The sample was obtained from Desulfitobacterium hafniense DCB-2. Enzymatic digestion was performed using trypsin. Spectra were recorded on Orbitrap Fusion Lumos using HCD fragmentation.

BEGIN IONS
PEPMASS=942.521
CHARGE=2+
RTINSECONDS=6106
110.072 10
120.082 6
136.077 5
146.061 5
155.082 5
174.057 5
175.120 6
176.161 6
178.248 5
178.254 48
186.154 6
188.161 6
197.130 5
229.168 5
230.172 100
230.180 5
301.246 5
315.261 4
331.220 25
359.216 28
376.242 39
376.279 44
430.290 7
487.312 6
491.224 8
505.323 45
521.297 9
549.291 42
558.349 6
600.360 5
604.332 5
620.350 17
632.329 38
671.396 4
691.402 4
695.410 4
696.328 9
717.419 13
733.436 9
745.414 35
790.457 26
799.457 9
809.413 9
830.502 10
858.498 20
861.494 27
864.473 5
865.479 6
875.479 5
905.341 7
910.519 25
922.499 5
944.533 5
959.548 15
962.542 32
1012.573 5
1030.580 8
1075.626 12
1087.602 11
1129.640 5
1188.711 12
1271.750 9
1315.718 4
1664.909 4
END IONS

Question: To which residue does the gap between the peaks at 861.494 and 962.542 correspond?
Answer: A residue mass of 101.048, that of threonine (T), matches the observed gap of 101.048.

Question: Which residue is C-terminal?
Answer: K, that is, lysine.

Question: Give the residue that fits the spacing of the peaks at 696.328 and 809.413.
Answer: Delta = 113.085; match: leucine or isoleucine (L/I) (residue mass 113.084).

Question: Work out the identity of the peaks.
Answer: {"376.28": "y1", "505.32": "y2", "620.35": "y3", "733.44": "y4", "790.46": "y5", "861.49": "y6", "962.54": "y7", "1075.63": "y8", "1188.71": "y9", "359.22": "b1", "549.29": "b2", "696.33": "b3", "809.41": "b4", "922.50": "b5", "487.31": "y2-H2O", "944.53": "y7-H2O", "1271.75": "y10-CH4SO", "632.33": "b3-CH4SO", "745.41": "b4-CH4SO", "858.50": "b5-CH4SO", "959.55": "b6-CH4SO", "1030.58": "b7-CH4SO", "1087.60": "b8-CH4SO", "1315.72": "b10-CH4SO", "331.22": "a1", "521.30": "a2", "910.52": "precursor-CH4SO(2+)", "230.17": "tag ion"}

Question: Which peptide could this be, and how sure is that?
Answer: {"[TMT6plex]-EW[Trp->Kynurenin]M[Oxidation]LITAGIDEK[TMT6plex]": "90%"}